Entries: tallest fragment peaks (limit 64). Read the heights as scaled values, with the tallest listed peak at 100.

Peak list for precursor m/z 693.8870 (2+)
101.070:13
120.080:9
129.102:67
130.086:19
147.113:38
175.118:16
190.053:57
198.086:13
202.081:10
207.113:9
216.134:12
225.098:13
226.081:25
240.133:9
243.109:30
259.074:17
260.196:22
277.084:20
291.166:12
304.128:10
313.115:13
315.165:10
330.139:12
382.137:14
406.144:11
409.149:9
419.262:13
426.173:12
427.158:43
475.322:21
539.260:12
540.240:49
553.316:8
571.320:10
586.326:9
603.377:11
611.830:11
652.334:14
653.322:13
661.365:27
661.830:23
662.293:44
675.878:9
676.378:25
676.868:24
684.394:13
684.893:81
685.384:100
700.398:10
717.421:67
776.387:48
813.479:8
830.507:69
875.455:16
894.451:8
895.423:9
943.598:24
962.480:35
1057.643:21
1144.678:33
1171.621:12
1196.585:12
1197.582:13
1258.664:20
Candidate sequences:
- QNSNLLNQSKIK - firm
Elemental formula: C58H103N19O20; Precursor mass error: -2.3 ppm; Matched intensity: 61%; Precursor neutral mass: 1385.759 Da
Assigned peaks:
ion	m/z
y1	147.113
y2	260.196
y4	475.322
y5	603.377
y6	717.421
y7	830.507
y8	943.598
y9	1057.643
y10	1144.678
b2	243.109
b3	330.139
y1-18	129.102
y1-17	130.086
y6-17	700.398
y7-17	813.479
b2-18	225.098
b2-17	226.081
b3-17	313.115
b4-18	426.173
b4-17	427.158
b5-18	539.260
b5-17	540.240
b6-18	652.334
b6-17	653.322
b8-18	894.451
b8-17	895.423
b11-18^2	611.830
a1	101.070
parent-18^2	684.893
parent-17^2	685.384
int. NS	202.081
int. SK	216.134
int. SNL	315.165

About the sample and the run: The sample: run type: standard. Ions fragmented via HCD. The sample consists of synthetic peptides.